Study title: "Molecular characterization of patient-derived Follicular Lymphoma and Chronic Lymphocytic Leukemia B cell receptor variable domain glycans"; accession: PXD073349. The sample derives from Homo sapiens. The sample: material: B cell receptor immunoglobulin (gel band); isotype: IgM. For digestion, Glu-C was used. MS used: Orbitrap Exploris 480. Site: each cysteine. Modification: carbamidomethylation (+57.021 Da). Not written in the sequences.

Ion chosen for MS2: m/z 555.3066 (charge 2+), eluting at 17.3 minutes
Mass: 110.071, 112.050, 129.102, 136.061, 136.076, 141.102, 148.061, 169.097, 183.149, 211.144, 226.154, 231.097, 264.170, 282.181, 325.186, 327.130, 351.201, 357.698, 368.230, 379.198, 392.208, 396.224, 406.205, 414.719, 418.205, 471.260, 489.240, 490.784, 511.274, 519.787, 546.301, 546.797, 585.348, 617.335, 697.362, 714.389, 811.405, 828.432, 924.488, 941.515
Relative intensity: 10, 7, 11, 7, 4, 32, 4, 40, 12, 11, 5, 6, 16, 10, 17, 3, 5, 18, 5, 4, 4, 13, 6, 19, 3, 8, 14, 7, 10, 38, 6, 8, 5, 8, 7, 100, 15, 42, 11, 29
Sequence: APLNPKANRE [99%]
Modified residues: none; Molecular formula: C47H80N16O15; Monoisotopic mass: 1108.5989 Da; Backbone bonds with an ion: 8 of 9
Explained peaks: 141.102 [a2] | 148.061 [y1] | 169.097 [b2] | 183.149 [internal-PL-CO] | 211.144 [internal-PL] | 226.154 [internal-PK] | 264.170 [b3-H2O] | 282.181 [b3] | 325.186 [internal-PLN] | 357.698 [y6++] | 368.230 [a4] | 379.198 [b4-NH3] | 396.224 [b4] | 406.205 [y7-NH3++] | 414.719 [y7++] | 418.205 [y3] | 471.260 [y8++] | 489.240 [y4] | 511.274 [y9-NH3++] | 519.787 [y9++] | 546.301 [parent-H2O++] | 546.797 [parent-NH3++] | 617.335 [y5] | 697.362 [y6-NH3] | 714.389 [y6] | 811.405 [y7-NH3] | 828.432 [y7] | 924.488 [y8-NH3] | 941.515 [y8]